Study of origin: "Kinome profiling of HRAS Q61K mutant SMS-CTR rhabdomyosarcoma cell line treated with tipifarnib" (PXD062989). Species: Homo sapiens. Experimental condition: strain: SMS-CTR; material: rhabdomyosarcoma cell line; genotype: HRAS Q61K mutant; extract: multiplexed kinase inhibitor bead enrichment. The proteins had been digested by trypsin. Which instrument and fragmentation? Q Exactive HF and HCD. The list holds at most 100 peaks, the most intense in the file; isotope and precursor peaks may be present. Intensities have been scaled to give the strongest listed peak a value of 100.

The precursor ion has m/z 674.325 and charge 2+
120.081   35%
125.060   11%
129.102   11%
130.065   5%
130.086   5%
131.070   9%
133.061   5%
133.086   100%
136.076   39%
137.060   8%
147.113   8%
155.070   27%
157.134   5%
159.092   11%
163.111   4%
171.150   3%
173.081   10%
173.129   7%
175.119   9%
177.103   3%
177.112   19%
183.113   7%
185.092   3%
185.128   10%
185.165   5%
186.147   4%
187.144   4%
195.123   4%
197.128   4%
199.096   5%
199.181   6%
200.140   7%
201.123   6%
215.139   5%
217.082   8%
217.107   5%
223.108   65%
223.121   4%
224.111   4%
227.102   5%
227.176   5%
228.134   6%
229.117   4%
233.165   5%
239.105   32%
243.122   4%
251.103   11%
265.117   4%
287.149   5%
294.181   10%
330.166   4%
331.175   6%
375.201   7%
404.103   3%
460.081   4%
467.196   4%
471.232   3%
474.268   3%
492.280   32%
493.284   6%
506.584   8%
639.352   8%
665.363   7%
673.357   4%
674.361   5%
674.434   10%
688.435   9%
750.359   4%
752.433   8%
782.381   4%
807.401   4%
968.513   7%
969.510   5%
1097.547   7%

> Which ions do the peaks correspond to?
  147.113 y1
  294.181 y2
  492.280 y4
  639.352 y5
  752.433 y6
  968.513 y8
  1097.547 y9
  251.103 b2
  129.102 y1-H2O
  130.086 y1-NH3
  474.268 y4-H2O
  223.108 a2
  330.166 SEL internal
  120.081 Imm-F
  136.076 Imm-Y
  224.111 a2 iso1
  493.284 y4 iso1
  969.510 y8 iso1

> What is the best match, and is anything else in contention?
SYESELFPTFK
Chance of being right: 99%

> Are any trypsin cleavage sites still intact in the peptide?
Missed sites: 0.

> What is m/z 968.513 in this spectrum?
That peak, m/z 968.513, is y8: the last 8 residues (SELFPTFK), charge 1+.